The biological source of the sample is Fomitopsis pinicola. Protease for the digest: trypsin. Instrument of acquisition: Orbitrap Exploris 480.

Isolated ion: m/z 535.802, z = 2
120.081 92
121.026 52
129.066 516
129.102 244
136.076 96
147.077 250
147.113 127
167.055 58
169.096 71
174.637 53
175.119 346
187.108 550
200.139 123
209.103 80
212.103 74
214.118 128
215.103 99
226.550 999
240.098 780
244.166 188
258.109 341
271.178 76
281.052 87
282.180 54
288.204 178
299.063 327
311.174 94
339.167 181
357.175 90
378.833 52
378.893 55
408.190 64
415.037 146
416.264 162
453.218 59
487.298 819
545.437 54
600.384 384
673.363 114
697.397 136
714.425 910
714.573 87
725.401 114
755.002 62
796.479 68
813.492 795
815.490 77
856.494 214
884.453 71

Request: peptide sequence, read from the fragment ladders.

Neutral mass 1069.589 Da (precursor m/z 535.802, 2+).

We read the y series from the C-terminus, starting from water plus a proton (19.018):
y1 175.119: +156.101 = R
y2 288.204: +113.085 = L/I
y3 416.264: +128.060 = Q
y4 487.298: +71.034 = A
y5 600.384: +113.086 = L/I
y6 714.425: +114.041 = N
y7 813.492: +99.067 = V
From the last y ion to the intact peptide (MH+): 257.10 = a gap that may be A + W, or E + Q (this step gives no order)

Take a proton (1.007) as the start and read the b series from the N-terminus:
b2 258.109: +257.102 = a gap that may be A + W, or C(+57.02) + P, or E + Q (this step gives no order)
b3 357.175: +99.066 = V

Together the steps give [257.102 Da]VNLAQLR, with each open stretch written as its mass. L is written for L/I.

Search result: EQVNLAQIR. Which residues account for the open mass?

257.102 Da is EQ, whose residues add up to 257.101.
Whole peptide: calculated 1069.588 Da, measured 1069.589.

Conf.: 99%
Ions assigned: 175.119 y1 | 214.118 internal VN | 240.098 b2-H2O | 258.109 b2 | 271.178 y2-NH3 | 288.204 y2 | 339.167 b3-H2O | 357.175 b3 | 416.264 y3 | 487.298 y4 | 600.384 y5 | 697.397 y6-NH3 | 714.425 y6 | 796.479 y7-NH3 | 813.492 y7